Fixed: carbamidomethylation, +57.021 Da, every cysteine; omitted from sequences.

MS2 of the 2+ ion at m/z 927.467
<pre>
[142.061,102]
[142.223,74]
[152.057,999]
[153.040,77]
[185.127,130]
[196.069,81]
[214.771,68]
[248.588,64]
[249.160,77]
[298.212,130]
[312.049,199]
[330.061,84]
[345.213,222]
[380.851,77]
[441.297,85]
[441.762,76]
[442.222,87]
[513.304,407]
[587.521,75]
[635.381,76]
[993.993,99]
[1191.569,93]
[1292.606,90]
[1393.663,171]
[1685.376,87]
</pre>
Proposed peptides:
* LALYTTSYNEGQPAPTK, probability 90%
Modified residues: none | Monoisotopic mass: 1852.9207 Da | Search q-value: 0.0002 | Measured neutral mass: 1852.919 Da
Peak identities:
185.127  b2
298.212  b3
345.213  y3
513.304  y5
1191.569  y11
1292.606  y12
1393.663  y13

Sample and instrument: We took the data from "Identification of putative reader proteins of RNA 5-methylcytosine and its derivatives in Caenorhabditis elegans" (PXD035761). Biological source: Caenorhabditis elegans. The sample: material: whole worm lysate, RNA bait pulldown; time: gravid adult; medium: NGM plates with E. coli HB101. Protease for the digest: trypsin. Instrument of acquisition: Q Exactive. Processing: isotope clusters collapsed and converted to charge 1; other peaks left as measured.